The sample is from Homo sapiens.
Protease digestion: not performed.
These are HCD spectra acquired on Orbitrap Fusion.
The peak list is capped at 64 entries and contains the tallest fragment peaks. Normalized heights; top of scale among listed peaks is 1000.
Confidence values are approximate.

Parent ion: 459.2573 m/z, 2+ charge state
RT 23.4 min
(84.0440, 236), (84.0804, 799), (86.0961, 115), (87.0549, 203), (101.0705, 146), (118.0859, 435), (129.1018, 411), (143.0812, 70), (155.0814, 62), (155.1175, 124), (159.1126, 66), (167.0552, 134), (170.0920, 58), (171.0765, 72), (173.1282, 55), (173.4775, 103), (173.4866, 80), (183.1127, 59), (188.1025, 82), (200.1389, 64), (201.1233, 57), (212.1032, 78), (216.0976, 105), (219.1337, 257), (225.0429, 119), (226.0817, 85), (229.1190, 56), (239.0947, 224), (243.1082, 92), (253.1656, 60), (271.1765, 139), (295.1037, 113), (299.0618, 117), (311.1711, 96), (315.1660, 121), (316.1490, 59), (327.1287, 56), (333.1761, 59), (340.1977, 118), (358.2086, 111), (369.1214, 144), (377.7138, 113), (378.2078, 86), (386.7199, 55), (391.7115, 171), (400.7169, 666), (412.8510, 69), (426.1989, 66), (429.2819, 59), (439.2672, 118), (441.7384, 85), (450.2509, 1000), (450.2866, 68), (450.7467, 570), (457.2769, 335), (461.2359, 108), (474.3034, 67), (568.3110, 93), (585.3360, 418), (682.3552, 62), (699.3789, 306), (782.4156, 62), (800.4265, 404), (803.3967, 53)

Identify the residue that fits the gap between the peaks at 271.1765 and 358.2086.
Between the peaks lies a gap of 87.0321, matching serine (S), for which the residue mass is 87.0320.

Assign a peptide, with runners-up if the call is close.
KAASVQNTV (confident)

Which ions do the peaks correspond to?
[(84.0440, "immonium Q-NH3"), (84.0804, "immonium K-NH3"), (87.0549, "immonium N"), (101.0705, "immonium Q"), (118.0859, "y1"), (143.0812, "internal AA"), (183.1127, "b2-NH3"), (188.1025, "internal NT-CO"), (200.1389, "b2"), (201.1233, "y2-H2O"), (216.0976, "internal NT"), (219.1337, "y2"), (243.1082, "internal QN"), (253.1656, "b3-H2O"), (271.1765, "b3"), (315.1660, "y3-H2O"), (316.1490, "y3-NH3"), (333.1761, "y3"), (340.1977, "b4-H2O"), (358.2086, "b4"), (391.7115, "b8-H2O^2"), (400.7169, "b8^2"), (429.2819, "a5"), (439.2672, "b5-H2O"), (450.2509, "parent-H2O^2"), (450.7467, "parent-NH3^2"), (457.2769, "b5"), (461.2359, "y4"), (568.3110, "b6-NH3"), (585.3360, "b6"), (682.3552, "b7-NH3"), (699.3789, "b7"), (782.4156, "b8-H2O"), (800.4265, "b8")]

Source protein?
Sentrin-specific protease 7 (SENP7, Q9BQF6), residues 942 to 950.

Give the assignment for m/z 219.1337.
What appears at m/z 219.1337 is y2, namely the last 2 residues (TV), charge 1+.

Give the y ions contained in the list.
y1, y2, y3 and y4.